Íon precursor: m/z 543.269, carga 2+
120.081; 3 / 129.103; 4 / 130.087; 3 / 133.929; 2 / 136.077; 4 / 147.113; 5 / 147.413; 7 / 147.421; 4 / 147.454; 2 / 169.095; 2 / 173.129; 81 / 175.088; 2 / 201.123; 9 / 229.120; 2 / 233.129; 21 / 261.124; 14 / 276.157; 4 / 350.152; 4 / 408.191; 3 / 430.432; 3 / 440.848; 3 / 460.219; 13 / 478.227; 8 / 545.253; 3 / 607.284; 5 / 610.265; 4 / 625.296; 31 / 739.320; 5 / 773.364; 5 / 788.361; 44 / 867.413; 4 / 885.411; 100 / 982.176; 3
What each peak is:
mz,ion
147.113,y1
276.157,y2
478.227,y3
625.296,y4
788.361,y5
885.411,y6
201.123,b2
129.103,y1-18
130.087,y1-17
460.219,y3-18
607.284,y4-18
867.413,y6-18
173.129,a2
233.129,internal-PY-28
261.124,internal-PY
350.152,internal-FW[+15.9949]
408.191,internal-PYF
610.265,internal-PYFW[+15.9949]
120.081,immonium F
136.077,immonium Y
Suggested sequence: SIPYFW[+15.9949]EK, probability 0.90
Modifications: oxidation on W6 | Chemical formula: C54H72N10O14 | Bonds covered: 6 of 7 | Measured neutral mass: 1084.523 Da | Stretches of unproven order: S1-I2

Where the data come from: The study's record names Spodoptera frugiperda and Trichoplusia ni. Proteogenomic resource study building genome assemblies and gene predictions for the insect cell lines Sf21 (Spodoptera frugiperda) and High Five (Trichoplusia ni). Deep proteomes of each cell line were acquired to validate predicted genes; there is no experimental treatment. Enzymatic digestion was performed using trypsin. Multiply charged fragments may be listed at their singly charged m/z, since the data were charge-deconvoluted.